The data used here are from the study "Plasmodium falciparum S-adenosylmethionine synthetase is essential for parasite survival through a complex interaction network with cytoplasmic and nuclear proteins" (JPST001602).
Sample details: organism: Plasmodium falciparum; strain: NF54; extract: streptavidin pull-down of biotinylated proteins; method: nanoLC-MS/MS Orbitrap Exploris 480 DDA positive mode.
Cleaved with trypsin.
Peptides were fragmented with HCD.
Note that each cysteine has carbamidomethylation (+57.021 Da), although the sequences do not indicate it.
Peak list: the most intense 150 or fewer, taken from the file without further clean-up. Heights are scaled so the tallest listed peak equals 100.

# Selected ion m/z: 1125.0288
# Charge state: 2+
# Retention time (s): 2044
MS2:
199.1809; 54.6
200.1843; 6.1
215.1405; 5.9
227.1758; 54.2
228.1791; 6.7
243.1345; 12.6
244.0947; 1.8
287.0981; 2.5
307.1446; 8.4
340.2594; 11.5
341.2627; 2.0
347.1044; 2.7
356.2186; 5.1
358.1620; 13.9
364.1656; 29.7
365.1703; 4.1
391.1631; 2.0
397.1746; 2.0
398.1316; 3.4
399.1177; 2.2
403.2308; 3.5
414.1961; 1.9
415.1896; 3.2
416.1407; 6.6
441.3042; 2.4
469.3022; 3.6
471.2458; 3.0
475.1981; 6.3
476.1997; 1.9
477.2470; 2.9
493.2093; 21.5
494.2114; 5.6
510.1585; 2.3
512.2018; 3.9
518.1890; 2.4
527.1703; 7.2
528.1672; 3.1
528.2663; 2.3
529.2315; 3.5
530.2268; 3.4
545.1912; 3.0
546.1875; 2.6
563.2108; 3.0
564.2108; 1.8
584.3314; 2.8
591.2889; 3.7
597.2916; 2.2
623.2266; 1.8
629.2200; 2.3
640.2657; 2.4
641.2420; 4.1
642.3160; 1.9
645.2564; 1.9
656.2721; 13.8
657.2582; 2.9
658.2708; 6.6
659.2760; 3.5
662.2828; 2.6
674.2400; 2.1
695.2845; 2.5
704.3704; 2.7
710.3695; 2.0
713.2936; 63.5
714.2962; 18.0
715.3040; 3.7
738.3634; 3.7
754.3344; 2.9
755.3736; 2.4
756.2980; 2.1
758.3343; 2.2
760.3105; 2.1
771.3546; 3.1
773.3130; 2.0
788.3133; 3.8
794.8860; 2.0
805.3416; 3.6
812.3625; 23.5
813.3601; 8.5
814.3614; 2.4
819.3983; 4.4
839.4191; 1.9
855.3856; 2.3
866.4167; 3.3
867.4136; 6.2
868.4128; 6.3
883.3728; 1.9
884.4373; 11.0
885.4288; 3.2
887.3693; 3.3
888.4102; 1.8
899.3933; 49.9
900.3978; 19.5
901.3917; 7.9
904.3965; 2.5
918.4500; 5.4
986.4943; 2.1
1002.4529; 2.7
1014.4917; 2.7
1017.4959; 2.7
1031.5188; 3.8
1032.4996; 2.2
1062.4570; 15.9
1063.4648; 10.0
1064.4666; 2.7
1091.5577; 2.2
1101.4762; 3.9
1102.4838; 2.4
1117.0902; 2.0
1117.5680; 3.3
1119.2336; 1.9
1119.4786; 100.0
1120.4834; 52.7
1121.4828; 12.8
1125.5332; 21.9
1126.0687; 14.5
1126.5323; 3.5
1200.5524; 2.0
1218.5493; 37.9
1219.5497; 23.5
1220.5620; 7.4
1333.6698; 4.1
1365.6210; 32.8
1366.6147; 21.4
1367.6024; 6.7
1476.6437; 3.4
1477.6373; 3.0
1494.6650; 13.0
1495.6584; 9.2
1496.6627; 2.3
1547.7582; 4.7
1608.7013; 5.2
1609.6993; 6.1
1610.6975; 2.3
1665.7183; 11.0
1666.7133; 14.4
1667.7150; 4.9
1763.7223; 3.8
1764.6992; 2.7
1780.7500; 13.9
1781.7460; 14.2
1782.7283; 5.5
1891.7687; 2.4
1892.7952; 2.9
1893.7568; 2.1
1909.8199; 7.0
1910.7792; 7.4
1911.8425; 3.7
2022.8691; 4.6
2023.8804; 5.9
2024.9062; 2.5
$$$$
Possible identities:
1. LILEDGNEFVGYSVGYEGCK - high, 99%
Molecular formula: C100H149N23O34S
Calculated monoisotopic mass: 2248.0358 Da
Precursor error: +3.2 ppm
Bonds covered: 17 of 19
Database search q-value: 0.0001
Residues whose order the peaks leave open: C19-K20
Peak annotations: y2 at 307.1446 | y3 at 364.1656 | y4 at 493.2093 | y5 at 656.2721 | y6 at 713.2936 | y7 at 812.3625 | y8 at 899.3933 | y9 at 1062.4570 | y10 at 1119.4786 | y11 at 1218.5493 | y12 at 1365.6210 | y13 at 1494.6650 | y14 at 1608.7013 | y15 at 1665.7183 | y16 at 1780.7500 | y18 at 2022.8691 | b2 at 227.1758 | b3 at 340.2594 | b4 at 469.3022 | b5 at 584.3314 | b8 at 884.4373 | y4-H2O at 475.1981 | y6-H2O at 695.2845 | y10-H2O at 1101.4762 | y13-H2O at 1476.6437 | y16-NH3 at 1763.7223 | y17-H2O at 1891.7687 | b7-NH3 at 738.3634 | b8-NH3 at 867.4136 | a2 at 199.1809 | internal LE-CO at 215.1405 | internal LE at 243.1345 | internal NE at 244.0947 | internal DGN at 287.0981 | internal EGC at 347.1044 | internal ILE at 356.2186 | internal LED at 358.1620 | internal NEF at 391.1631 | internal EDGN at 416.1407 | internal ILED at 471.2458 | a2 M+1 at 200.1843 | b2 M+1 at 228.1791 | b3 M+1 at 341.2627 | y3 M+1 at 365.1703 | y4-H2O M+1 at 476.1997 | y4 M+1 at 494.2114 | y6 M+1 at 714.2962 | y6 M+2 at 715.3040 | y7 M+1 at 813.3601 | y7 M+2 at 814.3614 | b8-NH3 M+1 at 868.4128 | y8 M+1 at 900.3978 | y9 M+1 at 1063.4648 | y9 M+2 at 1064.4666 | y10-H2O M+1 at 1102.4838 | y10 M+1 at 1120.4834 | y10 M+2 at 1121.4828 | y11 M+1 at 1219.5497 | y11 M+2 at 1220.5620 | y12 M+1 at 1366.6147 | y13-H2O M+1 at 1477.6373 | y13 M+1 at 1495.6584 | y13 M+2 at 1496.6627 | y14 M+1 at 1609.6993 | y14 M+2 at 1610.6975 | y15 M+1 at 1666.7133 | y15 M+2 at 1667.7150 | y16 M+1 at 1781.7460 | y18 M+1 at 2023.8804